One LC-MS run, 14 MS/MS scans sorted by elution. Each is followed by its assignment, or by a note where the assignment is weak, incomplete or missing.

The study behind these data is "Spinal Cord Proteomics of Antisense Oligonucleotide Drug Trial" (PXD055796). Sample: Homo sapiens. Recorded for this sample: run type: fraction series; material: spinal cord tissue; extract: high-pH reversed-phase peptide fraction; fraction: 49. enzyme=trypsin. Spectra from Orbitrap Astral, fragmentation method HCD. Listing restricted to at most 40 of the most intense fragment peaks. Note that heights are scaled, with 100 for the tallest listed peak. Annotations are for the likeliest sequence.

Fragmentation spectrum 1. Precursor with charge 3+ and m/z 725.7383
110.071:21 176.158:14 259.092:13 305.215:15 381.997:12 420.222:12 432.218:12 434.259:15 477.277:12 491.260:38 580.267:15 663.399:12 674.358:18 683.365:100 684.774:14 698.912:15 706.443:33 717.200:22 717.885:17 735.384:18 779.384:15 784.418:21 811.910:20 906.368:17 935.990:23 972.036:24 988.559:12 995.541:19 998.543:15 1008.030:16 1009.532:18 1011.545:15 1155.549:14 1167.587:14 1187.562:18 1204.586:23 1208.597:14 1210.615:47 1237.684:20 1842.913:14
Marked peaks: nothing assigned
Best candidate: unknown

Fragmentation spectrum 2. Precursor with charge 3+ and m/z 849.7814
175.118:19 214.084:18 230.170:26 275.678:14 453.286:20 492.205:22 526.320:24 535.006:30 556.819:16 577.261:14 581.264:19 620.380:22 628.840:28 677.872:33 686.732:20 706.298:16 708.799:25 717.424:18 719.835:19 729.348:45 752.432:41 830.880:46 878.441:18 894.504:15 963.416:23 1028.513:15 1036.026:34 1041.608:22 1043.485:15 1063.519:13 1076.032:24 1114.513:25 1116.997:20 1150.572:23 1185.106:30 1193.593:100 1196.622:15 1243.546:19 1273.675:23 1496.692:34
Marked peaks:
175.12	y(1)
729.35	y(7)
1043.49	y(10)
1114.51	y(11)
1243.55	y(12)
1496.69	y(15)
526.32	b(5)²⁺
717.42	b(9)²⁺
Best candidate: [TMTpro]-GAEGK[TMTpro]PGVEAGQEPAEAGER (good)
Mods: a TMTpro tag on the N-terminus and a TMTpro tag on K5
Elemental formula: C95[13C]14H177N27[15N]4O38
Precursor mass error: +0.1 ppm
Matched intensity: 20%
Source protein: Next to BRCA1 gene 1 protein (NBR1, Q14596)
Residues whose order the peaks leave open: G1-K5, P6-V8, G11-E13, P14-E19

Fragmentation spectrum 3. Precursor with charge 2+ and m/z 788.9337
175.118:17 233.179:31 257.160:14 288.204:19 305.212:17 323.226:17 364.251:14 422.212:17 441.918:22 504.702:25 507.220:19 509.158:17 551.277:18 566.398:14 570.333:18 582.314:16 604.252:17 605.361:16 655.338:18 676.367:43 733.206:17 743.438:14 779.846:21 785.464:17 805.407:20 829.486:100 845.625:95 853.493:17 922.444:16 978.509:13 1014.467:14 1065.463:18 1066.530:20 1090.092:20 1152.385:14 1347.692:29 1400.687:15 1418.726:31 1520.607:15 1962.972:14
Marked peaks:
175.12	y(1)
288.20	y(2)
829.49	y(8)
805.41	b(5)
570.33	y(5)-H2O
605.36	a(3)
305.21	cleaved tag
Best candidate: [TMTpro]-EAQDGLATAQLR (good)
Mods: a TMTpro tag on the N-terminus
Elemental formula: C60[13C]7H114N18[15N]2O23
Precursor mass error: -0.8 ppm
Matched intensity: 23%
Source protein: Liprin-alpha-3 (PPFIA3, O75145)
Residues whose order the peaks leave open: E1-D4, L6-Q10

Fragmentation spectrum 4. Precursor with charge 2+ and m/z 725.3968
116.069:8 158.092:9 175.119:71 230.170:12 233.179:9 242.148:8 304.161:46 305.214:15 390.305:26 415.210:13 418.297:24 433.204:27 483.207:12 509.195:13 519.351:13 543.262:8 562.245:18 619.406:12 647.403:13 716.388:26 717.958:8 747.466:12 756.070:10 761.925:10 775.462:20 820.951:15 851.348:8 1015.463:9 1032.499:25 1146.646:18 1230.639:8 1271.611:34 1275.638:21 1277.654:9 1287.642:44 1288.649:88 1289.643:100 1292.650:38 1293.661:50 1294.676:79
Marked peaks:
175.12	y(1)
304.16	y(2)
433.20	y(3)
562.25	y(4)
1032.50	y(8)
418.30	b(1)
519.35	b(2)
647.40	b(3)
775.46	b(4)
1146.65	b(7)
158.09	y(1)-NH3
1015.46	y(8)-NH3
390.31	a(1)
619.41	a(3)
747.47	a(4)
716.39	prec-H2O²⁺
305.21	cleaved tag
Best candidate: [TMTpro]-LTQQLEEER (firm)
Mods: a TMTpro tag on the N-terminus
Elemental formula: C55[13C]7H105N15[15N]2O22
Precursor mass error: -0.4 ppm
Matched intensity: 39%
Source protein: Shootin-1 (SHTN1, A0MZ66)
Residues whose order the peaks leave open: none

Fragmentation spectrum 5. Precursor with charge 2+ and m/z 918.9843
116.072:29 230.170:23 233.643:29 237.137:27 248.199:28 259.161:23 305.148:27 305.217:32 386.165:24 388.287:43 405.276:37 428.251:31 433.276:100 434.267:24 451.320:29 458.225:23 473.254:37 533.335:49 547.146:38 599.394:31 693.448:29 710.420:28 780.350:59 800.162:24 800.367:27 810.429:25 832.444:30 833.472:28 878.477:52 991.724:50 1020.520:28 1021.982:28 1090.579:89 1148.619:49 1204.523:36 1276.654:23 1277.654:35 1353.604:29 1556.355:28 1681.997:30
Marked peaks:
451.32	y(1)
428.25	y(4)²⁺
1276.65	y(7)
433.28	b(1)
405.28	a(1)
533.34	a(2)
305.22	cleaved tag
1277.65	y(7)+i
Best candidate: [TMTpro]-QQEYEEQFK[TMTpro] (good)
Mods: a TMTpro tag on the N-terminus and a TMTpro tag on K9
Elemental formula: C70[13C]14H127N15[15N]4O26
Precursor mass error: -0.6 ppm
Matched intensity: 24%
Source protein: PSME3-interacting protein (PSME3IP1, Q9GZU8)
Residues whose order the peaks leave open: E3-E5, E6-F8

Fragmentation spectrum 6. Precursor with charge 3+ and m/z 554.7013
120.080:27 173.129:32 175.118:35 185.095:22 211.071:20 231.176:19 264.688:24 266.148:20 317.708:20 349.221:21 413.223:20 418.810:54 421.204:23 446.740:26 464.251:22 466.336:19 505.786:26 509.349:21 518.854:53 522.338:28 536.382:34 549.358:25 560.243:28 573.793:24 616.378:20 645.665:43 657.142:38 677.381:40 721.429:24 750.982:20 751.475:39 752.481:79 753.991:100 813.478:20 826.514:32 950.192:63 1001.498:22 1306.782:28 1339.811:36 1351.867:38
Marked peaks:
175.12	y(1)
616.38	y(5)
826.51	y(7)
Best candidate: [TMTpro]-VK[TMTpro]PLLQVTR (good)
Mods: a TMTpro tag on the N-terminus and a TMTpro tag on K2
Elemental formula: C64[13C]14H138N16[15N]4O18
Precursor mass error: -1.7 ppm
Matched intensity: 7%
Residues whose order the peaks leave open: V1-K2, P3-L4, L5-T8

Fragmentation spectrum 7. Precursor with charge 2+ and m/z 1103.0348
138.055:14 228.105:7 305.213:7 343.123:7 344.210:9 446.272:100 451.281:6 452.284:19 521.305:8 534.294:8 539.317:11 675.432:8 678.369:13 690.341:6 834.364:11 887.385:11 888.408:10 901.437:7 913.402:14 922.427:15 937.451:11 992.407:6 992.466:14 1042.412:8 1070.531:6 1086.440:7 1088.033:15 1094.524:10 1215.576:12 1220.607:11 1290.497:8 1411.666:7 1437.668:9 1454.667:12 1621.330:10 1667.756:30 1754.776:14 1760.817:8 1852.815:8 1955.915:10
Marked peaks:
446.27	y(4)
690.34	y(6)
992.47	y(10)
1454.67	y(14)
452.28	b(1)
539.32	b(2)
937.45	b(6)
1437.67	y(14)-NH3
521.31	b(2)-H2O
1094.52	prec-NH3²⁺
305.21	cleaved tag
Best candidate: [TMTpro]-FSPDGELYASGSEDGTLR (good)
Mods: a TMTpro tag on the N-terminus
Elemental formula: C89[13C]7H146N22[15N]2O35
Precursor mass error: -0.3 ppm
Matched intensity: 41%
Source protein: Serine-threonine kinase receptor-associated protein (STRAP, Q9Y3F4)
Residues whose order the peaks leave open: P3-D4, G5-E6, L7-Y8, A9-S12, E13-D14, G15-R18

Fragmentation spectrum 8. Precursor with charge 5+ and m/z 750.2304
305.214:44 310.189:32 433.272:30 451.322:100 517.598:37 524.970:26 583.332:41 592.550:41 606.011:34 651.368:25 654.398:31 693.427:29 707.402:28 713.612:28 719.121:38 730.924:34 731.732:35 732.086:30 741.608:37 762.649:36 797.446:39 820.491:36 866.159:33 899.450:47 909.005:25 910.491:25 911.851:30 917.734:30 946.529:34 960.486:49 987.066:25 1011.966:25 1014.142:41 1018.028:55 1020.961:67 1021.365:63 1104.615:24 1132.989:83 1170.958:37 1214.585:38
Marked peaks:
451.32	y(1)
433.27	b(1)
693.43	b(3)
730.92	b(7)²⁺
310.19	y(3)-NH3²⁺
305.21	cleaved tag
Best candidate: [TMTpro]-QIFGDYK[TMTpro]TTIC[Carbamidomethyl]GK[TMTpro]GLSATVTGGQK[TMTpro] (tentative)

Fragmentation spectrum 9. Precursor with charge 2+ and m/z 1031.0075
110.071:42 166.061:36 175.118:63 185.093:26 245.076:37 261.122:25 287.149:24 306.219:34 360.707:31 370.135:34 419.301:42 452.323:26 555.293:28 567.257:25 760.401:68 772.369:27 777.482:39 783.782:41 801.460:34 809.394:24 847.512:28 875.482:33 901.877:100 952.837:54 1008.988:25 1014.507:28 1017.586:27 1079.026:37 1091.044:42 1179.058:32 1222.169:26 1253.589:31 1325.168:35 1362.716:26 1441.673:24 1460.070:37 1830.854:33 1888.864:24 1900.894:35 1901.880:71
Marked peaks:
175.12	y(1)
760.40	y(7)
1441.67	b(10)-H2O
Best candidate: [TMTpro]-LEFDFTEDTGNIEAR (tentative)

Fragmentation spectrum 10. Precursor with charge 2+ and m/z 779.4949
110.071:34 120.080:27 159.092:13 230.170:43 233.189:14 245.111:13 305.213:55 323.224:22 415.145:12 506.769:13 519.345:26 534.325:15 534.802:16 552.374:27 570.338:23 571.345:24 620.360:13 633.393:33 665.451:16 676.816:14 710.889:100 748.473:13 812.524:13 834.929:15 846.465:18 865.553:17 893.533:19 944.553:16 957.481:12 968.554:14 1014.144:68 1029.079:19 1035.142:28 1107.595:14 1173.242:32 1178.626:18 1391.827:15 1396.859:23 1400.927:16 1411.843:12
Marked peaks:
552.37	y(2)
665.45	y(3)
812.52	y(4)
519.35	b(2)
633.39	b(3)
893.53	b(5)
865.55	a(5)
120.08	imm. F
305.21	cleaved tag
Best candidate: [TMTpro]-TLNIFLTK[TMTpro] (firm)
Mods: a TMTpro tag on the N-terminus and a TMTpro tag on K8
Elemental formula: C61[13C]14H126N12[15N]4O18
Precursor mass error: -2.2 ppm
Matched intensity: 25%
Source protein: Serine/threonine-protein kinase Nek9 (NEK9, Q8TD19)
Residues whose order the peaks leave open: T1-L2, T7-K8

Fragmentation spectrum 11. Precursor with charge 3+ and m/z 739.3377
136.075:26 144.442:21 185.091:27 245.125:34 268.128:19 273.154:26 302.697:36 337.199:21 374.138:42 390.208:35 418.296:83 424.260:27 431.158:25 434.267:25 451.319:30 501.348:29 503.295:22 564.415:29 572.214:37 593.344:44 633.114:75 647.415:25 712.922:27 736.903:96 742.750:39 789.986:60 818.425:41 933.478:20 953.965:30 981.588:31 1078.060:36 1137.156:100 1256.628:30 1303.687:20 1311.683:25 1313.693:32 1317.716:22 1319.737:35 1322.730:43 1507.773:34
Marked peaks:
390.21	y(4)
503.30	y(5)
933.48	y(9)
1256.63	y(12)
245.13	y(2)-NH3
818.43	y(8)-H2O
Best candidate: [Acetyl]-SDPEM[Oxidation]GWVPEPPTMTLGASR (tentative)

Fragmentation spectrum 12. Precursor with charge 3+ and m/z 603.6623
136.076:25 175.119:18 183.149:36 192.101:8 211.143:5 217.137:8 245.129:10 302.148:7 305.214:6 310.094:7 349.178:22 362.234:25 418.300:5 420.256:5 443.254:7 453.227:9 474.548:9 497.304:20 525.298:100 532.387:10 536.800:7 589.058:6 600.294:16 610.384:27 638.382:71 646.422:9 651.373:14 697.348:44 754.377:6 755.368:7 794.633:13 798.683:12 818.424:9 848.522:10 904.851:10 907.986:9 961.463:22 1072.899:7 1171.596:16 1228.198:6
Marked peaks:
175.12	y(1)
453.23	y(3)
600.29	y(4)
697.35	y(5)
349.18	y(5)²⁺
961.46	y(7)
1171.60	y(9)
362.23	b(1)
525.30	b(2)
638.38	b(3)
848.52	b(5)
497.30	a(2)
610.38	a(3)
183.15	internal-IP-CO
211.14	internal-IP
245.13	internal-PF
136.08	imm. Y
305.21	cleaved tag
Best candidate: [TMTpro]-GYIPIYTPFFMR (firm)
Mods: a TMTpro tag on the N-terminus
Elemental formula: C83[13C]7H130N16[15N]2O19S
Precursor mass error: -0.3 ppm
Matched intensity: 73%
Source protein: Serine--tRNA ligase, cytoplasmic (SARS1, P49591)
Residues whose order the peaks leave open: P4-I5, Y6-T7, F10-M11

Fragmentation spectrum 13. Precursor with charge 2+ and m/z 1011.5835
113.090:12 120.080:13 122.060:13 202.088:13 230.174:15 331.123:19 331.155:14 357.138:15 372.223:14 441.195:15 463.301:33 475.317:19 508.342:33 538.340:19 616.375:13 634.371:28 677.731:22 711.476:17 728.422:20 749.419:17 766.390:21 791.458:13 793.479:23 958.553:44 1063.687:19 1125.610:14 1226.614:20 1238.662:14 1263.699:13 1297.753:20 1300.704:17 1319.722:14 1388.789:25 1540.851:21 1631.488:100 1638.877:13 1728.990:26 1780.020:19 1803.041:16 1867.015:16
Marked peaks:
508.34	y(2)
1388.79	y(9)
634.37	b(3)
1063.69	y(7)-CH4SO
120.08	imm. F
Best candidate: [TMTpro]-LTDFNFLM[Oxidation]VLGK[TMTpro] (tentative)

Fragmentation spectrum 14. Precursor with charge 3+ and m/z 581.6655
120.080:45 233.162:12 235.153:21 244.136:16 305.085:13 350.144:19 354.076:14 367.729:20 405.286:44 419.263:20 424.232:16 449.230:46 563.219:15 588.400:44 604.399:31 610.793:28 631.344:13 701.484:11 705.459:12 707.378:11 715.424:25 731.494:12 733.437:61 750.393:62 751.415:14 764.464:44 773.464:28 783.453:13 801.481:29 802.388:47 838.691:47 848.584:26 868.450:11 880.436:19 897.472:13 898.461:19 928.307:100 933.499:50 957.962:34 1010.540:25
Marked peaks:
750.39	y(6)
897.47	y(7)
449.23	y(7)²⁺
1010.54	y(8)
604.40	b(3)
733.44	b(4)
880.44	y(7)-NH3
715.42	b(4)-H2O
120.08	imm. F
Best candidate: [TMTpro]-VLSEIFSPMLFR (good)
Mods: a TMTpro tag on the N-terminus
Elemental formula: C76[13C]7H132N16[15N]2O20S
Precursor mass error: -0.9 ppm
Matched intensity: 29%
Source protein: Phosphatidylinositol 3-kinase regulatory subunit alpha (PIK3R1, P27986)
Residues whose order the peaks leave open: V1-S3, S7-R12